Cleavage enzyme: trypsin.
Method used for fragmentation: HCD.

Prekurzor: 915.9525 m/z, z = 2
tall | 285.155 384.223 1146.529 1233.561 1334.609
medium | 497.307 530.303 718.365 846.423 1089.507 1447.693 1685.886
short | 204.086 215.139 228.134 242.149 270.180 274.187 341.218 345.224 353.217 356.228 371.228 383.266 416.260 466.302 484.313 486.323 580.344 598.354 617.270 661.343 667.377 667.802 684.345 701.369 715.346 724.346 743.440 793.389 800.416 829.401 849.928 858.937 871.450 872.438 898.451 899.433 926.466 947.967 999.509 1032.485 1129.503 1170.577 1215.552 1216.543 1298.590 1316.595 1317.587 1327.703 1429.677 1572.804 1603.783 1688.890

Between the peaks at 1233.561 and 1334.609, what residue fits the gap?
The step is 101.048; threonine (T) has residue mass 101.048 and matches it.

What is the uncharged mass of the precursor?
From (m/z − 1.00728) × 2 we get 1829.890 Da.

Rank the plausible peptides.
(+43.01)-AIGVLTSGGDAQGMNAAVR (prob. 90%)

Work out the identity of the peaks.
285.16 is b_3 | 384.22 is b_4 | 1334.61 is y_14 | 1146.53 is y_12 | 1233.56 is y_13 | 1447.69 is y_15 | 718.37 is y_7 | 1089.51 is y_11 | 497.31 is b_5 | 846.42 is y_8 | 530.30 is y_5 | 228.13 is b_2 | 1032.49 is y_10 | 345.22 is y_3 | 598.35 is b_6 | 580.34 is b_6-H2O | 270.18 is IGV internal | 356.23 is a_4 | 274.19 is y_2 | 858.94 is y_18²⁺ | 416.26 is y_4 | 667.38 is b_7-H2O | 661.34 is y_6 | 724.35 is y_15²⁺ | 371.23 is GVLT internal | 1429.68 is y_15-H2O | 849.93 is y_18-H2O²⁺ | 1317.59 is y_14-NH3 | 715.35 is y_15-H2O²⁺ | 1216.54 is y_13-NH3 | 1603.78 is y_17 | 383.27 is IGVL internal | 1215.55 is y_13-H2O | 1316.60 is y_14-H2O | 215.14 is LT internal | 793.39 is y_17-H2O²⁺ | 242.15 is AAV internal | 829.40 is y_8-NH3 | 667.80 is y_14²⁺ | 1170.58 is b_13 | 1129.50 is y_12-NH3

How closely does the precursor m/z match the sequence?
The m/z should be 915.9600 in theory, so the error is -8.2 ppm.

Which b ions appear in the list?
b2, b3, b4, b5, b6 and b13.

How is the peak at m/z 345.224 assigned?
What appears at m/z 345.224 is y_3, namely the last 3 residues (AVR), charge 1+.

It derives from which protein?
ATP-dependent 6-phosphofructokinase, liver type (PFKL, P17858), residues 17 to 35 (other genes whose proteins hold it: 1).